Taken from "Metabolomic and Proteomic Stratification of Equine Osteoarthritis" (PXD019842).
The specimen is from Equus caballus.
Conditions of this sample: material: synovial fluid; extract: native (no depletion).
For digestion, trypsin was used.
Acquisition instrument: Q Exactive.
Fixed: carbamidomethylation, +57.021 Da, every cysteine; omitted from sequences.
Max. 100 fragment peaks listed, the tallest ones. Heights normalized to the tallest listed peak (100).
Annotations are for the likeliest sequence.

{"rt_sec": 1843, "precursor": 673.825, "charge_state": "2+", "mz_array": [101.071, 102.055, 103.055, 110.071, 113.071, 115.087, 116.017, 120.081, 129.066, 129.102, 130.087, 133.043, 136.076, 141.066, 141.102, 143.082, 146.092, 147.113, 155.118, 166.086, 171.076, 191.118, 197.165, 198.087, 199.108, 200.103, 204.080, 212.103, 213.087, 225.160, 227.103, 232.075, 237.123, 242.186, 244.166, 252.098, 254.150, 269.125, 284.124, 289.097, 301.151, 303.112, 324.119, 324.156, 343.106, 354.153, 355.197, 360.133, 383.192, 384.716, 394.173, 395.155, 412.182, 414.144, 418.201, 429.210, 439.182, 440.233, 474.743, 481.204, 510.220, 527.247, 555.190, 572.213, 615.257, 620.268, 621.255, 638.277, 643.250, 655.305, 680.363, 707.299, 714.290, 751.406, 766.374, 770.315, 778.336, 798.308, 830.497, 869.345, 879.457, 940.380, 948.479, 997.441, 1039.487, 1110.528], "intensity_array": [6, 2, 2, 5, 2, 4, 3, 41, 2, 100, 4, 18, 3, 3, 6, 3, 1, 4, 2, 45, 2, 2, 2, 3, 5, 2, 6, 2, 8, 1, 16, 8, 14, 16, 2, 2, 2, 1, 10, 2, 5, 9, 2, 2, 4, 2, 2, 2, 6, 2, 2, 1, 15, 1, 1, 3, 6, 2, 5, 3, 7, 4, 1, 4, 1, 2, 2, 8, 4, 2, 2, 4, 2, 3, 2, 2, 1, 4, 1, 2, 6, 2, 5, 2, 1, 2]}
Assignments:
  166.086 y1
  237.123 y2
  242.186 b2
  680.363 b6
  751.406 b7
  879.457 b8
  440.233 b8²⁺
  1039.487 b9
  1110.528 b10
  225.160 b2-NH3
  284.124 int(PDA)
  303.112 int(CAA)
  324.156 int(PEP)
  355.197 int(KPE)
  360.133 int(AQC)
  412.182 int(PDAQ)
  439.182 int(PEPD)
  510.220 int(PEPDA)
  572.213 int(PDAQC)
  638.277 int(PEPDAQ)
  643.250 int(PDAQCA)
  101.071 immonium Q
  102.055 immonium E
  120.081 immonium F
  133.043 immonium C(cam)
Best hit: LKPEPDAQCAAF (very strong)
Matched intensity: 45%
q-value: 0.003